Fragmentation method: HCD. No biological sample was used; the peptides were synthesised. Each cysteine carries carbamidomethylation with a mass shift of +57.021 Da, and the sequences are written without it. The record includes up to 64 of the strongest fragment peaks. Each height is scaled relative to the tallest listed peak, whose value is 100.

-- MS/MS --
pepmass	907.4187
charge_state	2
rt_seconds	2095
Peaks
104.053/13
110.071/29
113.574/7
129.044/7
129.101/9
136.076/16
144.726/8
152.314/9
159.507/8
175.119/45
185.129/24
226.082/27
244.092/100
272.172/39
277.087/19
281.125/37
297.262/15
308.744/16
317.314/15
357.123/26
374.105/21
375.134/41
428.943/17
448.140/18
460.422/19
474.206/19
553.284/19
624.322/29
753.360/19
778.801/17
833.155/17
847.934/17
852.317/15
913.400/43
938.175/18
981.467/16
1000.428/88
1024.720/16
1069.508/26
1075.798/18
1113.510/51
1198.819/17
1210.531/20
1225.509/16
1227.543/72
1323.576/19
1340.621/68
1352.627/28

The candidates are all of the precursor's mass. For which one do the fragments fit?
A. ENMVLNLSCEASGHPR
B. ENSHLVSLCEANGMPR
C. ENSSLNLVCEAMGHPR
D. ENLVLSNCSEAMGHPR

Answer: A
Match counts for b and y ions: 13 for A, 3 for B, 3 for C and 3 for D.

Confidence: very strong
Fragment matches:
- 244.092: b2
- 1000.428: y9
- 1227.543: y11
- 1340.621: y12
- 1113.510: y10
- 175.119: y1
- 913.400: y8
- 375.134: b3
- 272.172: y2
- 110.071: Imm-H
- 624.322: y6
- 226.082: b2-H2O
- 357.123: b3-H2O
- 1210.531: y11-NH3
- 553.284: y5
- 753.360: y7
- 474.206: b4
- 104.053: Imm-M